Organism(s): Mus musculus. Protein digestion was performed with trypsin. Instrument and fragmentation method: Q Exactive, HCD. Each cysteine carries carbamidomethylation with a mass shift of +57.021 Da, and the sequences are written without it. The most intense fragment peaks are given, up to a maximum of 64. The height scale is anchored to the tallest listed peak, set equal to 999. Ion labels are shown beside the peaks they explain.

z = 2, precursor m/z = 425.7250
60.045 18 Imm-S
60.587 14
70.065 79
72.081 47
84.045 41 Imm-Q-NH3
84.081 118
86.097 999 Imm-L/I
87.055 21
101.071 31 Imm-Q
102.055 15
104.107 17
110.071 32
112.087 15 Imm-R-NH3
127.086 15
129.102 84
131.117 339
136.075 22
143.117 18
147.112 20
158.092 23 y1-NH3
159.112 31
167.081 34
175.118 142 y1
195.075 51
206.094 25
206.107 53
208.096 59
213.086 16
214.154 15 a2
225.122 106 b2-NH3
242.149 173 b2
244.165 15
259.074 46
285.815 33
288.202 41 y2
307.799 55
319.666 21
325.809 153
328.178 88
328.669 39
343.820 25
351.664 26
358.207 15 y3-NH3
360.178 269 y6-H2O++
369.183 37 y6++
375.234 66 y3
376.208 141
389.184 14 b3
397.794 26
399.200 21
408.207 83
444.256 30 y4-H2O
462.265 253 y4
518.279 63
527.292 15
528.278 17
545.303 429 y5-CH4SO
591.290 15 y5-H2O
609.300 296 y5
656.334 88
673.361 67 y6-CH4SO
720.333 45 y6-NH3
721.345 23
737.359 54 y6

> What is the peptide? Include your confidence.
LQM(+15.99)SSLR
Est. probability: 99%